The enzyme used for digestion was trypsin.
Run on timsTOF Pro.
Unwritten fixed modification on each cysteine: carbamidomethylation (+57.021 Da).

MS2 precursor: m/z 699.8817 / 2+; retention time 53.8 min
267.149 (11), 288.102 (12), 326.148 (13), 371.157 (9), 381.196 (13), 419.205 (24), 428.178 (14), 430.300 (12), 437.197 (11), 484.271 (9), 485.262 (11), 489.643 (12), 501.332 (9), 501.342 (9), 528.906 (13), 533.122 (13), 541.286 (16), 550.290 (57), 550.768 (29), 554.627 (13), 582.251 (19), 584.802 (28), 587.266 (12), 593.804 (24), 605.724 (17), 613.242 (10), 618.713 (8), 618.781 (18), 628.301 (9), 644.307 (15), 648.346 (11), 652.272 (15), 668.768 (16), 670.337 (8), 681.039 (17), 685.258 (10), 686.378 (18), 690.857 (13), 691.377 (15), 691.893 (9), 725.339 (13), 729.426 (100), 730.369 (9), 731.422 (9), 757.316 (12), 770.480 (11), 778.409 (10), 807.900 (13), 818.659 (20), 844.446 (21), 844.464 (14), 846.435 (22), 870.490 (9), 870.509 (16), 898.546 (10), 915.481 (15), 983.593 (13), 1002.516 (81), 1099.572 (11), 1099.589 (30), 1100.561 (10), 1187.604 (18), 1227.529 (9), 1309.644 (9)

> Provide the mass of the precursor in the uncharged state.
Multiplying (m/z − 1.00728) by 2 gives a neutral mass of 1397.749 Da.

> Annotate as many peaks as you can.
430.300 is y4 | 501.342 is y5 +A | 729.426 is y7 +PM | 844.464 is y8 +D | 915.481 is y9 +A | 1002.516 is y10 +S | 1099.589 is y11 +P | 550.290 is y11++ | 593.804 is y12++ +S | 484.271 is b5 | 670.337 is b7 +AD | 541.286 is y11-H2O++ | 584.802 is y12-H2O++ | 691.377 is p-NH3++

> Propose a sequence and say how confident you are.
VLSPSADPMAGLLK (very high, 99%)

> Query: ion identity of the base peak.
The ion at m/z 729.426 is y7, corresponding to the last 7 residues (PMAGLLK), charge 1+.